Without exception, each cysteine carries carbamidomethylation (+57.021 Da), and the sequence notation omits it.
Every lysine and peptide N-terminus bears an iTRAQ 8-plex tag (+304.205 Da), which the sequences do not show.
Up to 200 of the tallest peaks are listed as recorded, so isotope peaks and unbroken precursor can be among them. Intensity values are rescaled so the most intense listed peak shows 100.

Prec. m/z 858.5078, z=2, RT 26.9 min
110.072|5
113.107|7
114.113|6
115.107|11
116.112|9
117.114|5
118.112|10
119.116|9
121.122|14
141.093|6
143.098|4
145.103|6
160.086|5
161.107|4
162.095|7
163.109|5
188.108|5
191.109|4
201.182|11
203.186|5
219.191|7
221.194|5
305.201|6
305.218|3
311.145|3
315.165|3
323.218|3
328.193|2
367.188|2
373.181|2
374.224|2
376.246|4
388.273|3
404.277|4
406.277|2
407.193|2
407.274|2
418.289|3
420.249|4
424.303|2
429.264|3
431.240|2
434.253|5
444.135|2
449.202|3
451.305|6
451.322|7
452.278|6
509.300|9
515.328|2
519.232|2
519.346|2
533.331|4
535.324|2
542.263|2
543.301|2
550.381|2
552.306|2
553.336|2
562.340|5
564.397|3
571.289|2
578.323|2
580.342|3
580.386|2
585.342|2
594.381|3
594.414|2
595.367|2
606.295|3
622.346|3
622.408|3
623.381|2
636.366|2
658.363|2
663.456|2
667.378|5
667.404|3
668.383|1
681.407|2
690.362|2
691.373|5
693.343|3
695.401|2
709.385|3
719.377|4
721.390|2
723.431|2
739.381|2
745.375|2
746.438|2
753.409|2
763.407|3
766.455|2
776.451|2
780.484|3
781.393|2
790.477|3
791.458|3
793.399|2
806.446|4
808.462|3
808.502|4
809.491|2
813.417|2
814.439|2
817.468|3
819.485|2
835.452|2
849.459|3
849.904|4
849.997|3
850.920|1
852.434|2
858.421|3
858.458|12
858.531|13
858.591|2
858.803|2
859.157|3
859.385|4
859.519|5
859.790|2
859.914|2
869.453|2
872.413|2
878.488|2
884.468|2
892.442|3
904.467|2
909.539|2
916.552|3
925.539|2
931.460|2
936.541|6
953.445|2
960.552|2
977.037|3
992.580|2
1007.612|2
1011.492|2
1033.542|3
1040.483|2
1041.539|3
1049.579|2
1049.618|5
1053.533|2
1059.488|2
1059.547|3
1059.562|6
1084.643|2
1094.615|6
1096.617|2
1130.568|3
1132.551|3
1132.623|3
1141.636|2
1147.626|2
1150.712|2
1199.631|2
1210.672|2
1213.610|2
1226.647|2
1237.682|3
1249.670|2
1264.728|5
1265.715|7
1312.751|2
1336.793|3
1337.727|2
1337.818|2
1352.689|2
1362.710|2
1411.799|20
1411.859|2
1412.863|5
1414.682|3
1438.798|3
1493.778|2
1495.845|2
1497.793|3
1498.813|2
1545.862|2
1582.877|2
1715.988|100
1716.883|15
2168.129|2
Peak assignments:
451.322 y(1)
667.404 y(3)
780.484 y(4)
1007.612 y(6)
1094.615 y(7)
1264.728 y(9)
452.278 b(1)
509.300 b(2)
808.502 b(5)
936.541 b(6)
1049.618 b(7)
1265.715 b(9)
562.340 y(2)-H2O
595.367 y(8)-H2O^2+
790.477 b(5)-H2O
594.381 a(3)
849.997 precursor-NH3^2+
113.107 reporter
114.113 reporter
115.107 reporter
116.112 reporter
117.114 reporter
118.112 reporter
119.116 reporter
121.122 reporter
Plausible peptides:
  FGISVQLSEK, 99%
PTMs: only the fixed ones
Backbone bonds with an ion: 8 of 9
Residues whose order the peaks leave open: S8-E9

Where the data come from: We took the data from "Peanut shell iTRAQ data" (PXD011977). Sample: Arachis hypogaea. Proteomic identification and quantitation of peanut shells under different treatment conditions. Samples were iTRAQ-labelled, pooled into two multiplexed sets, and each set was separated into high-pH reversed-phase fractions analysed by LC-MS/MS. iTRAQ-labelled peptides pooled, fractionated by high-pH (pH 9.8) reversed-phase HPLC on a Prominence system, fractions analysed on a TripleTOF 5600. The sample: run type: fraction series; material: shell; extract: high-pH reversed-phase peptide fraction; itraq channels: mixed treatment conditions. enzyme=trypsin. Instrument = TripleTOF 5600.